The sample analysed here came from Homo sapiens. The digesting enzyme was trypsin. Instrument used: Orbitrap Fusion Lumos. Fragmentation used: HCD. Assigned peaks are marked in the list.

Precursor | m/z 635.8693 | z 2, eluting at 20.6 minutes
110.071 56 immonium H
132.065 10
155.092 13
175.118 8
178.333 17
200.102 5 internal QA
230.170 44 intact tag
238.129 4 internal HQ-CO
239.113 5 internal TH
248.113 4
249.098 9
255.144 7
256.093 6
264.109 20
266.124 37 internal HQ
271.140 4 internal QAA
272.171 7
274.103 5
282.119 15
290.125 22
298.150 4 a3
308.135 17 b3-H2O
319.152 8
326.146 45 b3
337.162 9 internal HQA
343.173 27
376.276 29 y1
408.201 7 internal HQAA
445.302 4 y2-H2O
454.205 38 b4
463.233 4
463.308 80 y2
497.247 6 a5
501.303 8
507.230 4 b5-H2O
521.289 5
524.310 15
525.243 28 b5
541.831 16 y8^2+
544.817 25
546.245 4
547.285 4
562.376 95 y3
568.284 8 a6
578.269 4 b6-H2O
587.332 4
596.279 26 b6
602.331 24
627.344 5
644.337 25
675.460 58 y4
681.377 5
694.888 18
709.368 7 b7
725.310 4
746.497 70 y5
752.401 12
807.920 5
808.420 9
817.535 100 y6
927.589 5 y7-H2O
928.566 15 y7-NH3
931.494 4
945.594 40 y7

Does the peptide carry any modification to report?
Yes. Mods: a TMT 6/10/11-plex tag on K10.

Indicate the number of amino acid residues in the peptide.
10 residues.

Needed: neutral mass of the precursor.
(m/z − 1.00728) × 2 = 1269.724 Da.

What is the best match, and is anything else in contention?
STHQAAIVSK[TMT6plex]
Assignment confidence: 0.99

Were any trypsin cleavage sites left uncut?
There are none.

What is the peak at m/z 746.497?
The peak at m/z 746.497 is the ion y5, which here means the last 5 residues (AIVSK), charge 1+.

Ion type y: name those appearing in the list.
y1, y2, y3, y4, y5, y6, y7 and y8.

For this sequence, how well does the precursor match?
From the calculated m/z, 635.8695, an error of -0.3 ppm follows.